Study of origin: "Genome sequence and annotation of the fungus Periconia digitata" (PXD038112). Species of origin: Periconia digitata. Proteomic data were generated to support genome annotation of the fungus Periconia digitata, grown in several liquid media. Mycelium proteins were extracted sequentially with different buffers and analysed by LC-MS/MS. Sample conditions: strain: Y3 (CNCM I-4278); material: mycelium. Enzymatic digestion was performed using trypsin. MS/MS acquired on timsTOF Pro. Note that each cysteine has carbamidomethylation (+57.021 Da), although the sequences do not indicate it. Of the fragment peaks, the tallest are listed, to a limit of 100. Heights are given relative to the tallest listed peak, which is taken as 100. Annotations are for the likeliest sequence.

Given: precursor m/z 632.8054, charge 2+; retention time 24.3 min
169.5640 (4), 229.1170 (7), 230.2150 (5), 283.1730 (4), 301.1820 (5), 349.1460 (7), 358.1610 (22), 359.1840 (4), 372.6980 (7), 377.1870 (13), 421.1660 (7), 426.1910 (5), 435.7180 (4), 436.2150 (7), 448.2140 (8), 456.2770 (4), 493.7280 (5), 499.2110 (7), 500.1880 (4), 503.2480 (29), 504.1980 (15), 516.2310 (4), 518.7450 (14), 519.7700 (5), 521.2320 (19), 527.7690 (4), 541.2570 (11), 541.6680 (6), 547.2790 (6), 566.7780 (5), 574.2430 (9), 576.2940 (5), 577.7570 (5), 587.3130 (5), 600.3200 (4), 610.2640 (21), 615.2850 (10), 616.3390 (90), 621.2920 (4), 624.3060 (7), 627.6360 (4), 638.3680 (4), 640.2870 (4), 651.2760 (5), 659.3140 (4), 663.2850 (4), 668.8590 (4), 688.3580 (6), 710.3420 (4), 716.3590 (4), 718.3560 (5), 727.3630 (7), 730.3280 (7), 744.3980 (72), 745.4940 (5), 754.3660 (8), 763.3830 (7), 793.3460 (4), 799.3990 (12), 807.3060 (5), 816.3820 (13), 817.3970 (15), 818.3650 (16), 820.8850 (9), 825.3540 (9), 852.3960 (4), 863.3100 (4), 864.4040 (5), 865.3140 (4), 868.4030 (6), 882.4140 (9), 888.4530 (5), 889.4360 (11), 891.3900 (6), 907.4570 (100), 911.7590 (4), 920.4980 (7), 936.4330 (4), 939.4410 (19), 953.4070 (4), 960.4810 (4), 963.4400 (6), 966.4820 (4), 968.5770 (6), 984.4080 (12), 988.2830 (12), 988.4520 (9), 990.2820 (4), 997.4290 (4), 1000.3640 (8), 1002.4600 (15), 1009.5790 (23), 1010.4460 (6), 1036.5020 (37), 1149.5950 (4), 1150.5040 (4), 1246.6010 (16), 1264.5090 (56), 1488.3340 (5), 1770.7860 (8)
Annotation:
229.12,b(2)
358.16,b(3)
372.70,y(6)^2
503.25,y(4)
521.23,b(4)
566.78,y(9)-NH3^2
616.34,y(5)
624.31,parent-NH3^2
727.36,y(6)-NH3
744.40,y(6)
889.44,y(7)-H2O
907.46,y(7)
1036.50,y(8)
1149.60,y(9)
Proposed sequence: DLEYQLEAQR [0.99]
Monoisotopic mass: 1263.6095 Da | Error: -10.5 ppm | Share of listed intensity explained: 39% | Backbone bonds with an ion: 6 of 9 | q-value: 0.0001 | From protein: Uncharacterized protein (PDIGIT_LOCUS9259, A0A9W4UK55) | Location: 213-222